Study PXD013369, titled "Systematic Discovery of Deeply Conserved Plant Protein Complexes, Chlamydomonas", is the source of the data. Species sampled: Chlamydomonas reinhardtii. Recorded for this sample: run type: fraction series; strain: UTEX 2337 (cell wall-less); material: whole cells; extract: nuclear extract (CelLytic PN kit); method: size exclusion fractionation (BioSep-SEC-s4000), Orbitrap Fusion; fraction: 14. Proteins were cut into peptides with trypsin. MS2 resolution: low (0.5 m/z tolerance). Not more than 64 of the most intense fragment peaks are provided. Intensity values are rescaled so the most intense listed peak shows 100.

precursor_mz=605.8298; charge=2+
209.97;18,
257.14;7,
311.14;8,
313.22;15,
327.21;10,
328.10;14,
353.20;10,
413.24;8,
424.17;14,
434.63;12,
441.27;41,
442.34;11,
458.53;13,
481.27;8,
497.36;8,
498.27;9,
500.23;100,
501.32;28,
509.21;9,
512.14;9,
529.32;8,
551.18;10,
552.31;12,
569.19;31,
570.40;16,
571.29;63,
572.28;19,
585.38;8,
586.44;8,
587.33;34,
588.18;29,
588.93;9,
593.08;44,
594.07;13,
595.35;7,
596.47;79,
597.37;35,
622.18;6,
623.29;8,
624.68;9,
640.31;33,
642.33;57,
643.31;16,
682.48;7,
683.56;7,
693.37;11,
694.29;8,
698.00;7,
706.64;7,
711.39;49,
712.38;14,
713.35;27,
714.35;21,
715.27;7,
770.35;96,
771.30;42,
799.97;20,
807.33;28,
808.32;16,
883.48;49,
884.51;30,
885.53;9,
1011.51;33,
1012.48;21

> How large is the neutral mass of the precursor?
1209.645 Da, i.e. (m/z − 1.00728) × 2.

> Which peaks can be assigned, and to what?
500.23	y4
571.29	y5 +A
642.33	y6 +A
713.35	y7 +A
770.35	y8 +G
883.48	y9 +L
1011.51	y11 +GA
257.14	b3 +AQG
328.10	b4 +A
441.27	b5 +L
498.27	b6 +G
569.19	b7 +A
640.31	b8 +A
711.39	b9 +A
311.14	b4-NH3
424.17	b5-NH3
481.27	b6-NH3
551.18	b7-H2O
552.31	b7-NH3
622.18	b8-H2O
623.29	b8-NH3
693.37	b9-H2O
413.24	a5
596.47	precursor-H2O(2+)
501.32	y4 M+1
572.28	y5 M+1
643.31	y6 M+1
712.38	b9 M+1
771.30	y8 M+1
884.51	y9 M+1
1012.48	y11 M+1

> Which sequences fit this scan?
* AQGALGAAAPLDR 0.99

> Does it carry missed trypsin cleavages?
None were missed.

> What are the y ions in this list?
y4, y5, y6, y7, y8, y9 and y11.

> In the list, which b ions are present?
b3, b4, b5, b6, b7, b8 and b9.

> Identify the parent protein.
Uncharacterized protein (CHLRE_07g324000v5, A0A2K3DJ82), residues 802 to 814.